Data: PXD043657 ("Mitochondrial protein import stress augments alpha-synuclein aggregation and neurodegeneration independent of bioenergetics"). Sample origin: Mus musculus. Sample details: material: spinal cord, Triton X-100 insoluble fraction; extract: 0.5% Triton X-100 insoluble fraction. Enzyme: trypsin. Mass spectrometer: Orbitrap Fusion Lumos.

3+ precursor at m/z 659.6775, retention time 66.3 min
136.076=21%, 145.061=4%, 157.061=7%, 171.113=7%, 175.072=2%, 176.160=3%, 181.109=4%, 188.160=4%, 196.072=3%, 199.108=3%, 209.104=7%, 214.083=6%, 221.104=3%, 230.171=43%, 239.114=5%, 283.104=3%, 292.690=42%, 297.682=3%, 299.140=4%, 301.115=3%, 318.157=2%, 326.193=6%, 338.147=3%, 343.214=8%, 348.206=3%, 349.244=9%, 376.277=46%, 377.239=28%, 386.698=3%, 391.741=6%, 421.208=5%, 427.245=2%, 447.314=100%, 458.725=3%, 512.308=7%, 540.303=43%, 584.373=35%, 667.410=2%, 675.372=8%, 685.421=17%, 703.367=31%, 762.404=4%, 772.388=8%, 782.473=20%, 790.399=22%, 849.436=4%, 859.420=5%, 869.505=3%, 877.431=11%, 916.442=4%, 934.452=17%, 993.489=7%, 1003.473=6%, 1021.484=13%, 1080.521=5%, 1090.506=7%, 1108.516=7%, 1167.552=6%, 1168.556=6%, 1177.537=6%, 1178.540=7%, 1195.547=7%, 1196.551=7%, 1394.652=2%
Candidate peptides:
* (tmt)-FYYSSGSSSPTHAK(tmt), firm, 99%
Mods: a TMT 6/10/11-plex tag on the N-terminus and a TMT 6/10/11-plex tag on K14; Molecular formula: C84[13C]8H135N19[15N]2O27; Calculated monoisotopic mass: 1976.0045 Da; Share of listed intensity explained: 92%; Bonds covered: 13 of 13; Species: Mus musculus; Precursor neutral mass: 1976.011 Da
Fragment ions: 376.28 [y1] | 447.31 [y2] | 584.37 [y3] | 292.69 [y3++] | 685.42 [y4] | 343.21 [y4++] | 782.47 [y5] | 391.74 [y5++] | 869.51 [y6] | 377.24 [b1] | 540.30 [b2] | 703.37 [b3] | 790.40 [b4] | 877.43 [b5] | 934.45 [b6] | 1021.48 [b7] | 1108.52 [b8] | 1195.55 [b9] | 667.41 [y4-H2O] | 772.39 [b4-H2O] | 859.42 [b5-H2O] | 916.44 [b6-H2O] | 1003.47 [b7-H2O] | 1090.51 [b8-H2O] | 1177.54 [b9-H2O] | 349.24 [a1] | 512.31 [a2] | 675.37 [a3] | 762.40 [a4] | 849.44 [a5] | 993.49 [a7] | 1080.52 [a8] | 1167.55 [a9] | 145.06 [internal SG] | 157.06 [internal SS-H2O] | 171.11 [internal PT-CO] | 175.07 [internal SS] | 181.11 [internal HA-CO] | 199.11 [internal PT] | 209.10 [internal HA] | 221.10 [internal TH-H2O] | 239.11 [internal TH] | 136.08 [Imm-Y] | 230.17 [tag ion] | 1168.56 [a9 iso1] | 1178.54 [b9-H2O iso1] | 1196.55 [b9 iso1]